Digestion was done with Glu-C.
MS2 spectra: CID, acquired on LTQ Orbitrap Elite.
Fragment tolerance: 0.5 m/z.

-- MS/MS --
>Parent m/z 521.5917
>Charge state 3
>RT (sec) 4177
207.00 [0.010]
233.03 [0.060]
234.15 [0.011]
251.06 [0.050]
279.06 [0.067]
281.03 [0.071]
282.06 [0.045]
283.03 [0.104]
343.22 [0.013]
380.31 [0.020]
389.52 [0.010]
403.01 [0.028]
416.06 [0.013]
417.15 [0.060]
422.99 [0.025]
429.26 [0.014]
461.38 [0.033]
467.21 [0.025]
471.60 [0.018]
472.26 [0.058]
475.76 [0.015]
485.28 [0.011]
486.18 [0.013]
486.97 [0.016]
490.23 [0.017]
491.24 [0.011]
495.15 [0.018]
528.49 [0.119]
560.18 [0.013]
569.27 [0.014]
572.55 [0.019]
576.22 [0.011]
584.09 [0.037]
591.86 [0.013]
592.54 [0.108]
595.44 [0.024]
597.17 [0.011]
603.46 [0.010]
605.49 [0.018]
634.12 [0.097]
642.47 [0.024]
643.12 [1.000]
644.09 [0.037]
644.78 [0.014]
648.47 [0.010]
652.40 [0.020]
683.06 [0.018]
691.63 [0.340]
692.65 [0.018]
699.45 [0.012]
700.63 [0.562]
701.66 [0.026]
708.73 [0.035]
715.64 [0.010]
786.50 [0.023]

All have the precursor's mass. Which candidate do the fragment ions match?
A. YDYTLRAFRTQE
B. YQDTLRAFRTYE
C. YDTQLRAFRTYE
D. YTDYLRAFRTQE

Option C. Count of matched b and y ions: 5 for A, 8 for B, 12 for C and 5 for D.

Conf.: confident
Explained peaks:
ion	m/z
a2+	251.06
b2+	279.06
y8++	528.49
y9++	592.54
y10-H2O++	634.12
y10++	643.12
y11-H2O++	691.63
y11++	700.63
y6+	786.50